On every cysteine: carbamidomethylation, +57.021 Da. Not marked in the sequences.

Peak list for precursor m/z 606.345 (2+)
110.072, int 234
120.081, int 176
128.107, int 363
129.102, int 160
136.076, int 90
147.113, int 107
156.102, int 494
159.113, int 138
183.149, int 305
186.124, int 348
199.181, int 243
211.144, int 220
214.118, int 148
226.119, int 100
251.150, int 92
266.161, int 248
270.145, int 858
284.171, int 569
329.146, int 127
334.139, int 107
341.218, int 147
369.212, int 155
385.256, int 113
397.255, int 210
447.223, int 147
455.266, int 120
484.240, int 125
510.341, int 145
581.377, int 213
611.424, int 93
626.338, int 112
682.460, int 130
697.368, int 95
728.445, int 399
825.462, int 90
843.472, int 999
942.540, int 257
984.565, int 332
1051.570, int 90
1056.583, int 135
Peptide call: [+42.0106]-LNVDFALIHK
ID confidence: 99%
Other candidates: none found
Modified residues: acetylation on the N-terminus; Elemental formula: C57H90N14O15; Calculated mass: 1210.6710 Da; Neutral mass: 1210.675 Da
Peak labels: 147.113 [y1] | 284.171 [y2] | 397.255 [y3] | 510.341 [y4] | 581.377 [y5] | 728.445 [y6] | 843.472 [y7] | 942.540 [y8] | 1056.583 [y9] | 156.102 [b1] | 270.145 [b2] | 369.212 [b3] | 484.240 [b4] | 129.102 [y1-18] | 266.161 [y2-18] | 825.462 [y7-18] | 128.107 [a1] | 341.218 [a3] | 186.124 [internal-NV-28] | 214.118 [internal-NV] | 251.150 [internal-IH] | 329.146 [internal-NVD] | 334.139 [internal-DFA] | 447.223 [internal-DFAL] | 110.072 [immonium H] | 120.081 [immonium F]

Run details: Sampled organism(s): Homo sapiens. The proteins were cleaved with trypsin. Method used for fragmentation: HCD.